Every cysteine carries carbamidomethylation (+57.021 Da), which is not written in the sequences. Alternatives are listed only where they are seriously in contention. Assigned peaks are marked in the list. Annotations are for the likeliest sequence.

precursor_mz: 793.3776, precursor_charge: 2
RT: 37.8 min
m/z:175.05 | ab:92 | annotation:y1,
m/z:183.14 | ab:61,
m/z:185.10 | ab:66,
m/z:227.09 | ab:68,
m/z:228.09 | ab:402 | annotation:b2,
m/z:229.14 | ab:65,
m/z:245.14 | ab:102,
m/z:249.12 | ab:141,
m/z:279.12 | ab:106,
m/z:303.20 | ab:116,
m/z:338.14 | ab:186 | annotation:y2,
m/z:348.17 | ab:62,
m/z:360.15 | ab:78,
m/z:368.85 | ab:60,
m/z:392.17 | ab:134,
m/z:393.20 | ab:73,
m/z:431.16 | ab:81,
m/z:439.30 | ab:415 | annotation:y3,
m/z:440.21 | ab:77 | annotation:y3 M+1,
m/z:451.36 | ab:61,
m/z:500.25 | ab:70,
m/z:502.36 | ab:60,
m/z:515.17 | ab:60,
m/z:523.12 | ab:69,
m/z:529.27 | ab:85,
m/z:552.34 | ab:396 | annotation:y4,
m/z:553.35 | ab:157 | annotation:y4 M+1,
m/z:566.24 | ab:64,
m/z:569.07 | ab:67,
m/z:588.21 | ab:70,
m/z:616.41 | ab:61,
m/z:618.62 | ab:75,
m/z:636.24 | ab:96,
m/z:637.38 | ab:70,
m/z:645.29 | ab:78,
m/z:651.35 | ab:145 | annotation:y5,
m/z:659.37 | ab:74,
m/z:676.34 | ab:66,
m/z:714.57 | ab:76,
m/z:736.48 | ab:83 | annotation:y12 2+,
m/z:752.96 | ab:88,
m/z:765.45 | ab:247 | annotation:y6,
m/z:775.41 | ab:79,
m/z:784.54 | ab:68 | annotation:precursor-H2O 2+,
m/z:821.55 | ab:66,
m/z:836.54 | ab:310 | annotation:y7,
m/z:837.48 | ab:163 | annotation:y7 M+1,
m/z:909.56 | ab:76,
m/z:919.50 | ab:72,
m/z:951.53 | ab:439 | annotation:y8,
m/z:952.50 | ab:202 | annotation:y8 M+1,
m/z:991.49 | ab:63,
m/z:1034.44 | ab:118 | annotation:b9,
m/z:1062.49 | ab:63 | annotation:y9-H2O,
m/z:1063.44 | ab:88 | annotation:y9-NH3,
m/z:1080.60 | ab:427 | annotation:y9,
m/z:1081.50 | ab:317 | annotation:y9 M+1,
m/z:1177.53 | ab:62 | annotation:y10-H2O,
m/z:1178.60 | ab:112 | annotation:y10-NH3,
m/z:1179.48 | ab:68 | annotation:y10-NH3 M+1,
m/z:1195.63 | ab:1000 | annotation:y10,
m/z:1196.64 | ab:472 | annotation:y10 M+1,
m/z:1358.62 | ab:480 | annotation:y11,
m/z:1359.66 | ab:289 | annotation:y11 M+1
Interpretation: (carb)-ALYDEDANVLTYR, 80%

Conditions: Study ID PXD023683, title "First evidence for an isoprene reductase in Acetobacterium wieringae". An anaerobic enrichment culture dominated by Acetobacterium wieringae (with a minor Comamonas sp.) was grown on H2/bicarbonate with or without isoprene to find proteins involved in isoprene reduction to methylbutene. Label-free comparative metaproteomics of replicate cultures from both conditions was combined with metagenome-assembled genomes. Sample conditions: organism: enrichment culture (Acetobacterium wieringae and Comamonas sp.); material: cells; medium: H2/bicarbonate minimal medium; treatment: isoprene; time: 10 days. The proteins had been digested by trypsin. These are HCD spectra acquired on Orbitrap Fusion Lumos. The fragment scans are low resolution (about ±0.5 m/z).